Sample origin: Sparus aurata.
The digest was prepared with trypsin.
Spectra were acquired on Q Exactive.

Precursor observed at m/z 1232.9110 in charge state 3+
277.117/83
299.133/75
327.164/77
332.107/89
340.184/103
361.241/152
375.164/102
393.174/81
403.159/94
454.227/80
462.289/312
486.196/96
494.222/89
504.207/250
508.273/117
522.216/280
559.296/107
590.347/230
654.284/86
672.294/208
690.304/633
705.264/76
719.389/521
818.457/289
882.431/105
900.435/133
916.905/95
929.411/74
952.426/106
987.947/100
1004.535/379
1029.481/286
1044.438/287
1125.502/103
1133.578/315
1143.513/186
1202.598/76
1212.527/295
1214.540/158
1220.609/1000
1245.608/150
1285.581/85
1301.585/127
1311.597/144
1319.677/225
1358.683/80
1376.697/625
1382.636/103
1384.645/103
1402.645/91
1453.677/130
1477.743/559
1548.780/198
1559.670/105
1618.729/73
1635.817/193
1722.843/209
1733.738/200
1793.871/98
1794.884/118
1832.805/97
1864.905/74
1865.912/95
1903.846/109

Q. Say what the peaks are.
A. {"internal FE": 277.117, "internal SED": 332.107, "internal PLE": 340.184, "y3+": 361.241, "b4-H2O+": 375.164, "b4+": 393.174, "internal SEW": 403.159, "internal PLEGG": 454.227, "y4+": 462.289, "a5+": 494.222, "b5-H2O+": 504.207, "internal PAPLE": 508.273, "b5+": 522.216, "y5+": 590.347, "b7-H2O+": 672.294, "b7+": 690.304, "y6+": 719.389, "y7+": 818.457, "b9-H2O+": 882.431, "b9+": 900.435, "y8+": 1004.535, "b10+": 1029.481, "y9+": 1133.578, "y10-H2O+": 1202.598, "y10+": 1220.609, "b14+": 1301.585, "y11+": 1319.677, "y12-H2O+": 1358.683, "y12+": 1376.697, "b15+": 1402.645, "y13+": 1477.743, "y14+": 1548.780, "y15+": 1635.817, "y16+": 1722.843, "b18+": 1733.738, "y17+": 1793.871, "y17+ isotope": 1794.884, "b19+": 1832.805, "y18+": 1864.905, "y18+ isotope": 1865.912, "b20+": 1903.846}

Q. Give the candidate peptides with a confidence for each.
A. GTSFEPAPLEGGSATSEDVAASSATGVSEWVEQTLTK (90%)

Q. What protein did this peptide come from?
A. Electron transfer flavoprotein subunit alpha, mitochondrial (ETFA, A0A671XRW6), residues 230 to 266.

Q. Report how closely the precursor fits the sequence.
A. Calculated m/z 1232.9182 implies an error of -5.8 ppm.